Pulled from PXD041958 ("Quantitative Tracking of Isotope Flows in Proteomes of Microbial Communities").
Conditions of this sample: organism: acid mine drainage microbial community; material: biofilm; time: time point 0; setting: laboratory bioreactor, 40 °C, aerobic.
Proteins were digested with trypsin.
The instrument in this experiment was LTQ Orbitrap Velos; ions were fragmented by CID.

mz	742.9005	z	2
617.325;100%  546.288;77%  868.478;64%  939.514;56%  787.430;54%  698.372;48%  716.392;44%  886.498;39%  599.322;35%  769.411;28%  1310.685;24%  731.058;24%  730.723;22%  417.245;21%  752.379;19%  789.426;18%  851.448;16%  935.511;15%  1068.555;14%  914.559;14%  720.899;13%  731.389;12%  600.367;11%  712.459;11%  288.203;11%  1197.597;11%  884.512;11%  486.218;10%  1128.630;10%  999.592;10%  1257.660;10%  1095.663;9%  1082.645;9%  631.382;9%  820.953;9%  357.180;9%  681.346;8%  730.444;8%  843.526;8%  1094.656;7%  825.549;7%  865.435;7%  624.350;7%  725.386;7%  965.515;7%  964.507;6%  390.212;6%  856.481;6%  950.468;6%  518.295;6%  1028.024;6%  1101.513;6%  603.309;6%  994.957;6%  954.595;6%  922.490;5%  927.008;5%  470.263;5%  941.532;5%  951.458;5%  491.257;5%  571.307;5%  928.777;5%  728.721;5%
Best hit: NLEEIVAVAEEIR
Estimated confidence: near certain
Explained intensity: 65%; Backbone bonds with an ion: 11 of 12; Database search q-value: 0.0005; Observed mass: 1483.786 Da
Interpreted peaks: y5 = 617.33; y4 = 546.29; b8 = 868.48; b9 = 939.51; y7 = 787.43; b6 = 698.37; y6 = 716.39; y8 = 886.50; b7 = 769.41; b12 = 1310.69; y3 = 417.25; b7-NH3 = 752.38; b8-NH3 = 851.45; b10 = 1068.56; y2 = 288.20; b11 = 1197.60; b4 = 486.22; y10 = 1128.63; y9 = 999.59; y11 = 1257.66; b3 = 357.18; b6-NH3 = 681.35; b9-NH3 = 922.49